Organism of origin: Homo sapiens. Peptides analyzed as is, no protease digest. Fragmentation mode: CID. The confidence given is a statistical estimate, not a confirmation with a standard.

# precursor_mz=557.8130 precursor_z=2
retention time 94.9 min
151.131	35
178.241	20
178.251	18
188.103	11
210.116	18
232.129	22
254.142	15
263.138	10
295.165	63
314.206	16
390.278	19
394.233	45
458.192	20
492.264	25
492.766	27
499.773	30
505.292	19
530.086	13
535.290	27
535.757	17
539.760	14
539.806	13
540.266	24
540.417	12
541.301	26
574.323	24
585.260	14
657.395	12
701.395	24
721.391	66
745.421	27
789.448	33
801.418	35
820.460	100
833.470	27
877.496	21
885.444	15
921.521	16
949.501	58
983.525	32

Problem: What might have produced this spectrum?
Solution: ILSPYFVYL
Confidence in the match: firm

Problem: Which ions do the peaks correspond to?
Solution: 295.165 [y2+ +YL], 394.233 [y3+ +V], 541.301 [y4+ +F], 801.418 [y6+ +PY], 314.206 [b3+ +ILS], 574.323 [b5+ +PY], 721.391 [b6+ +F], 820.460 [b7+ +V], 983.525 [b8+ +Y]

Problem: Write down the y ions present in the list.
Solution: y2, y3, y4 and y6.

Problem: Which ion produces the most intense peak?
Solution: For m/z 820.460, the assignment is b7+: the first 7 residues (ILSPYFV), charge 1+.

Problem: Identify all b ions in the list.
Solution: b3, b5, b6, b7 and b8.

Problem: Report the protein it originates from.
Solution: Organic cation/carnitine transporter 2 (SLC22A5, O76082), residues 475 to 483.